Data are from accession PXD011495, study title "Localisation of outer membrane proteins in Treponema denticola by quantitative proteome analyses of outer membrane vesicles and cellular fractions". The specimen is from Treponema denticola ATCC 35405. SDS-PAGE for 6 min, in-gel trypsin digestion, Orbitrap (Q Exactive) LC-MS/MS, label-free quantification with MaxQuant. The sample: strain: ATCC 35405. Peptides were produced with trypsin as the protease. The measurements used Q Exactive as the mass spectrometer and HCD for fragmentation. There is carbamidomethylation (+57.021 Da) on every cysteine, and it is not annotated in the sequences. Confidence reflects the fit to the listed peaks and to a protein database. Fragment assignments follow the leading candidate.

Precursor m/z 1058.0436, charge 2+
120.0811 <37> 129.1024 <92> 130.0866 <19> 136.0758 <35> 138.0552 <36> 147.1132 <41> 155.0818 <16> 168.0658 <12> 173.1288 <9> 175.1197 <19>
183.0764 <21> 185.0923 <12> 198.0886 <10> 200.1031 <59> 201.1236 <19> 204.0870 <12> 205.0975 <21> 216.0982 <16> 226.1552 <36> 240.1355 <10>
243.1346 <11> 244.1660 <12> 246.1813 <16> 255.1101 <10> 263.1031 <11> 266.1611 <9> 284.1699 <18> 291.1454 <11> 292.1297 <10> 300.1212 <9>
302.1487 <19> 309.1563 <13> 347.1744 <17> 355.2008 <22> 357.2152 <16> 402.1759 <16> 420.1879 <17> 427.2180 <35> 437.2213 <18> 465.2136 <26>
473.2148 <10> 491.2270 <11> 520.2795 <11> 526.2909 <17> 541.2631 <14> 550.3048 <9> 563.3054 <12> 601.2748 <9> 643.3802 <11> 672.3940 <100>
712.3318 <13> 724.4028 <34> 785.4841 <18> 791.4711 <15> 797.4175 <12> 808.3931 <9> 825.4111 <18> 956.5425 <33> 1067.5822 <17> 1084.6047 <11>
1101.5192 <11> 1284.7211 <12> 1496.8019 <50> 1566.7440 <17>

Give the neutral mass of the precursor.
A neutral mass of 2114.073 Da follows from (m/z − 1.00728) × 2.

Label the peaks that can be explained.
y1 +K = 147.1132 | y2 +V = 246.1813 | y6 = 672.3940 | y7 +L = 785.4841 | y9 +GN = 956.5425 | y10 +Q = 1084.6047 | y12 +SL = 1284.7211 | y14 +PD = 1496.8019 | b2 +AQ = 200.1031 | b3 +F = 347.1744 | b5 +GS = 491.2270 | y1-H2O = 129.1024 | y1-NH3 = 130.0866 | y3-H2O = 357.2152 | y10-NH3 = 1067.5822 | b2-NH3 = 183.0764 | b5-H2O = 473.2148 | b6-H2O = 601.2748 | FGS internal = 292.1297 | PDS internal = 300.1212 | QFGS internal = 420.1879 | PSLE internal = 427.2180 | PSLEV internal = 526.2909 | PDSLQ internal = 541.2631 | imm(F) = 120.0811

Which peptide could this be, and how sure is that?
{"AQFGSQPDSLQGNLPSLEVK": "99%"}

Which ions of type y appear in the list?
y1, y2, y6, y7, y9, y10, y12 and y14.

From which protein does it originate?
ABC transporter, ATP-binding/permease protein (TDE_2559, Q73K06), residues 338 to 357.

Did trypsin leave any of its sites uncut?
Zero.

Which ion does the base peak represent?
m/z: 672.3940 | Ion: y6 | Description: the last 6 residues (PSLEVK), charge 1+